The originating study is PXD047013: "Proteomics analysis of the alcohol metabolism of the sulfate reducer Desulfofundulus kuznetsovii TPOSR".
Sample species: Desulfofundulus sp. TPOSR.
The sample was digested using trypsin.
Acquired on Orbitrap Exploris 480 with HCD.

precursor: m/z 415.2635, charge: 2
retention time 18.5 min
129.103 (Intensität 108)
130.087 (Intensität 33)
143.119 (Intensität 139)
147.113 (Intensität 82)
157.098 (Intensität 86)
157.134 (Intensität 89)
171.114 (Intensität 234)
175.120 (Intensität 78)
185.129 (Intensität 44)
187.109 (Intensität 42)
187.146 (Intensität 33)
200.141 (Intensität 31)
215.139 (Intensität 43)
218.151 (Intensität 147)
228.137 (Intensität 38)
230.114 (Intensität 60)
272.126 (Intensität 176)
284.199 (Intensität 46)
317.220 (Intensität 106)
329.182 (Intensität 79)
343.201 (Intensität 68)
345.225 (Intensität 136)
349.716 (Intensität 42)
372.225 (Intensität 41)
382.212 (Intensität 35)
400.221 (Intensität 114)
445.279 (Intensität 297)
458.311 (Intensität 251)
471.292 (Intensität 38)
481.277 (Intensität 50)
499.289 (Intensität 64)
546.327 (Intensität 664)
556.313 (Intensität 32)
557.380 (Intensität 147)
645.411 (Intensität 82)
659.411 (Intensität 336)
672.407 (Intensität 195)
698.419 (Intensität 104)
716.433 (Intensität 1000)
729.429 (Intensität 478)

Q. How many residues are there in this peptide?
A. It contains 9 residues.

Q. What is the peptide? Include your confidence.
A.
1. LGLTGAVAK - very strong

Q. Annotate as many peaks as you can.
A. y1-H2O 129.103; y1-NH3 130.087; a2 143.119; y1 147.113; b2 171.114; internal LT-CO 187.146; y2-H2O 200.141; internal LT 215.139; y2 218.151; internal GAV 228.137; internal TGA 230.114; b3 284.199; y3 317.220; internal GLTG 329.182; internal LTGA 343.201; y8-H2O++ 349.716; y5 445.279; y6 546.327; y7 659.411; y8-H2O 698.419; y8 716.433
Probably mixed in: VGDVIAVR, 2+, precursor 414.75. Ions: b2 157.098; y1 175.120; b3 272.126; y3 345.225; y4 458.311; y5 557.380; y6 672.407; y7 729.429